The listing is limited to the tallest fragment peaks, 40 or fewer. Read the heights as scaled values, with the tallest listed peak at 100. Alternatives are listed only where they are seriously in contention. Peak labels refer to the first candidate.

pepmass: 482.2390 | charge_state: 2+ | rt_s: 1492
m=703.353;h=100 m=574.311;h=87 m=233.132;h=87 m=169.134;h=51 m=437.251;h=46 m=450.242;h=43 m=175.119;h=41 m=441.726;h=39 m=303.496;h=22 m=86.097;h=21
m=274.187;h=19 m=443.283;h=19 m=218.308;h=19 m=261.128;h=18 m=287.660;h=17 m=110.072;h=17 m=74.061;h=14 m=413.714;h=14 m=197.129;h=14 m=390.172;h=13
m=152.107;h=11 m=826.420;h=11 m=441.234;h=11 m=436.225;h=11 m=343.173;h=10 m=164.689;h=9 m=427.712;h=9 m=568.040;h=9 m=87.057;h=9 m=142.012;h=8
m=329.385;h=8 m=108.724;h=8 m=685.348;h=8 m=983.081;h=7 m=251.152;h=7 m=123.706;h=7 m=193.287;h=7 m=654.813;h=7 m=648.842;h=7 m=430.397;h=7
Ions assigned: {"L/I immonium": 86.097, "H immonium": 110.072, "y(1)": 175.119, "b(2)-CH4SO": 197.129, "a(2)": 233.132, "b(2)": 261.128, "y(2)": 274.187, "y(4)++": 287.660, "y(5)-H2O++": 343.173, "b(3)": 390.172, "y(3)": 437.251, "precursor-CH4SO++": 450.242, "y(4)": 574.311, "y(5)-H2O": 685.348, "y(5)": 703.353}
Top hit: M(ox)IEHYVR
Conf.: 99%
Modifications: oxidation on M1; Theoretical neutral mass: 962.4644 Da; Intensity explained: 62%; Precursor neutral mass: 962.463 Da; Order not shown by the fragments: M1-I2

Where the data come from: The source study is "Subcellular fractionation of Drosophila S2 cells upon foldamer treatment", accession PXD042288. The material is from Drosophila melanogaster. Sample details: material: cultured cells; medium: Schneider's Drosophila medium; time: 48 h. The peptides result from digestion with trypsin. Which instrument and fragmentation? Q Exactive HF and HCD.